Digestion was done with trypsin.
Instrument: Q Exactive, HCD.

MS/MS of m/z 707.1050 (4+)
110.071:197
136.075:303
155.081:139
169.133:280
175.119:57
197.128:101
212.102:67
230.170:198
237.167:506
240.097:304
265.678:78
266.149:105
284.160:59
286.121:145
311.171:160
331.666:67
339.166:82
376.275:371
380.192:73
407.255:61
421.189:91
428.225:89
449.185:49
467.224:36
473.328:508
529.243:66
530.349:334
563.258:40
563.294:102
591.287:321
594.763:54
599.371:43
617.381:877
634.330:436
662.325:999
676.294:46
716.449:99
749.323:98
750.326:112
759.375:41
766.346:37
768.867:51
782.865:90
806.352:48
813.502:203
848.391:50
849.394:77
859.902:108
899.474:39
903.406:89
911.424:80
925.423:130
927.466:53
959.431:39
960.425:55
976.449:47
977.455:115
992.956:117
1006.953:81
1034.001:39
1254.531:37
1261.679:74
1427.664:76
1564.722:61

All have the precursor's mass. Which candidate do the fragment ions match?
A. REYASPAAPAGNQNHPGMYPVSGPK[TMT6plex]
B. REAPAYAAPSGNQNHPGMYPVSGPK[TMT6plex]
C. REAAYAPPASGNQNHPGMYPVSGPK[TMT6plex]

Option: C; peptide: REAAYAPPASGNQNHPGMYPVSGPK[TMT6plex]. Match counts for b and y ions: 16 for A, 20 for B and 23 for C.

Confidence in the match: 0.99
Explained peaks:
mz,ion
376.275,y1 +K[TMT6plex]
473.328,y2 +P
237.167,y2++
530.349,y3 +G
265.678,y3++
617.381,y4 +S
716.449,y5 +V
813.502,y6 +P
407.255,y6++
1261.679,y10
428.225,b4
591.287,b5 +Y
662.325,b6 +A
331.666,b6++
759.375,b7 +P
380.192,b7++
927.466,b9 +PA
1427.664,b14
1564.722,b15 +H
782.865,b15++
859.902,b17++ +PG
925.423,b18++ +M
1006.953,b19++ +Y
599.371,y4-H2O
563.294,a5
634.330,a6
899.474,a9
155.081,PG internal
169.133,PV-CO internal
197.128,PV internal
266.149,APP internal
284.160,PVS internal
286.121,PGM internal
449.185,PGMY internal
110.071,Imm-H
136.075,Imm-Y
230.170,cleaved tag